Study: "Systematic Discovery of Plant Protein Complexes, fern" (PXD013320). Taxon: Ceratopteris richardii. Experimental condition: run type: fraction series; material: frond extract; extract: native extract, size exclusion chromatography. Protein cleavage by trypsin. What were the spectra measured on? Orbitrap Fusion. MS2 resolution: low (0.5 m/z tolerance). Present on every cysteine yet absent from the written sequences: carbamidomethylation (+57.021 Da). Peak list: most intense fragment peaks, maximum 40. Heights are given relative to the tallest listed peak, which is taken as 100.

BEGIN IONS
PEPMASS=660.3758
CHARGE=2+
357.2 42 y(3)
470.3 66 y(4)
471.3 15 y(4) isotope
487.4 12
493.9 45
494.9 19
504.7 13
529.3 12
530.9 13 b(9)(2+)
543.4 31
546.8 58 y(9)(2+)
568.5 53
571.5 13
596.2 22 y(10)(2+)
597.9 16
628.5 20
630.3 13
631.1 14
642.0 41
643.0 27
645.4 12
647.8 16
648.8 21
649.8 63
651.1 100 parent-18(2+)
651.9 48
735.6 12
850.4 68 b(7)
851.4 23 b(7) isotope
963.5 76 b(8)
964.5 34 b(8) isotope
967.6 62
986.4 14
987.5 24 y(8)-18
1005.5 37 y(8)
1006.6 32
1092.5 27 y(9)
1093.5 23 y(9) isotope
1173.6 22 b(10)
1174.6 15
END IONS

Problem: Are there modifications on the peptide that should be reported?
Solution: No modifications to list.

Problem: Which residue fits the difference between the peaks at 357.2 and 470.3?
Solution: With a residue mass of 113.1, leucine or isoleucine (L/I) matches the gap of 113.1.

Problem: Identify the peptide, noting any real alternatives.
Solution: KVSPWHDIPLK (secure)

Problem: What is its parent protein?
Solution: inorganic diphosphatase (KP509_30G003600, A0A8T2R073), residues 84 to 94.

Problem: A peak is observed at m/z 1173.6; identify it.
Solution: What appears at m/z 1173.6 is b(10), namely the first 10 residues (KVSPWHDIPL), charge 1+.

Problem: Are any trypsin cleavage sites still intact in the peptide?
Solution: 1, located after K1.

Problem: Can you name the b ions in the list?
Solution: b7, b8, b9 and b10.